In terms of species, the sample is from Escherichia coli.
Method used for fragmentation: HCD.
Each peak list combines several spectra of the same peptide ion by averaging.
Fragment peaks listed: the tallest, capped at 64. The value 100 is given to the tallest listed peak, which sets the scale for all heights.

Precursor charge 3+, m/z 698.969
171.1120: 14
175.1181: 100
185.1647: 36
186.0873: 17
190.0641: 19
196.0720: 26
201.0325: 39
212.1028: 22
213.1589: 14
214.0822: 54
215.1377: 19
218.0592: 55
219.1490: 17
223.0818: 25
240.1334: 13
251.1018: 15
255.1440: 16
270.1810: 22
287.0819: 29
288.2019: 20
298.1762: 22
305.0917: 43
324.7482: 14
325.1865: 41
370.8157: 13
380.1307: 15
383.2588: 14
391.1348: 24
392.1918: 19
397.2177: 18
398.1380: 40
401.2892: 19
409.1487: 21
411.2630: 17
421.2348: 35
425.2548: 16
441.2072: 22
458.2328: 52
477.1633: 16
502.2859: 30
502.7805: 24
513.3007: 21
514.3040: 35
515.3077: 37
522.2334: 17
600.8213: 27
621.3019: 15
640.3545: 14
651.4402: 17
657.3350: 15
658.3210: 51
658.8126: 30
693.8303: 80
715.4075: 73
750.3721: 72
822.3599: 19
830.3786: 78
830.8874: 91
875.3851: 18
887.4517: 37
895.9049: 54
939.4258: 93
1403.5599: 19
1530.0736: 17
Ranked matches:
1) GC[Carbamidomethyl]SMC[Carbamidomethyl]LAMNNDRLNPGER (0.99)
Formula: C80H135N29O29S4
Matched intensity: 47%
Protein match: 3-isopropylmalate dehydratase large subunit (leuC, P0A6A6)
Protein positions: 406-423
Protein's organism: Escherichia coli
Order taken from the database: G1-C2, M8-D11, R12-N14, P15-E17
Explained peaks:
ion	m/z
y1	175.12
a2	190.06
b2	218.06
b3-H2O	287.08
b3	305.09
internal LNP	325.19
y7²⁺	421.23
y4-NH3	441.21
y4	458.23
y11²⁺	658.32
y11²⁺ M+1	658.81
y12²⁺	693.83
y13²⁺	750.37
y14²⁺	830.38
y14²⁺ M+1	830.89
y15²⁺	895.90
y16²⁺	939.43